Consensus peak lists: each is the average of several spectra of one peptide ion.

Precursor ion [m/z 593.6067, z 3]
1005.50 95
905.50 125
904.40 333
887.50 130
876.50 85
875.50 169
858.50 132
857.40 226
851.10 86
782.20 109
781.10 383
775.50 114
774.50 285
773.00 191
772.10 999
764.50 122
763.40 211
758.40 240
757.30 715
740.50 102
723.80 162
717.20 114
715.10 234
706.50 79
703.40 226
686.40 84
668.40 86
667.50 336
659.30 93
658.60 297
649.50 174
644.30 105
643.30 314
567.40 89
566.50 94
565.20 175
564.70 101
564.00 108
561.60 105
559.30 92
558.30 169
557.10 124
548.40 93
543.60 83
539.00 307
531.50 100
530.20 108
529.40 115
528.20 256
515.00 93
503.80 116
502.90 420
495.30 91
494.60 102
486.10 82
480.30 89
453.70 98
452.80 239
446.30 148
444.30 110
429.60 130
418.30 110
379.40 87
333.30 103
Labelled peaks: 528.20: y_4; 643.30: y_5 +D; 757.30: y_6 +N; 904.40: y_7 +F; 452.80: y_7(2+); 1005.50: y_8 +T; 539.00: y_9(2+) +A; 667.50: y_11(2+) +EQ; 723.80: y_12(2+) +I; 781.10: y_13(2+) +N; 446.30: b_4; 703.40: b_6 +EQ; 774.50: b_7 +A; 875.50: b_8 +T; 558.30: b_5-17; 686.40: b_6-17; 502.90: b_9-18(2+); 418.30: a_4; 644.30: y_5 13C; 758.40: y_6 13C; 775.50: b_7 13C; 876.50: b_8 13C; 905.50: y_7 13C
Possible peptides:
1. AFNIEQATFNDYM(ox)AK | almost certain, 99%
Formula: C79H115N19O26S
Monoisotopic mass: 1777.7981 Da
Share of listed intensity explained: 48%
From protein: Uronate isomerase (uxaC, P0A8G3)
Location: 189-203
Order taken from the database: A1-F2, E5-Q6, Y12-K15

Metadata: Sample species: Escherichia coli. Peptides were fragmented with CID. The fragment scans are low resolution (about ±0.5 m/z).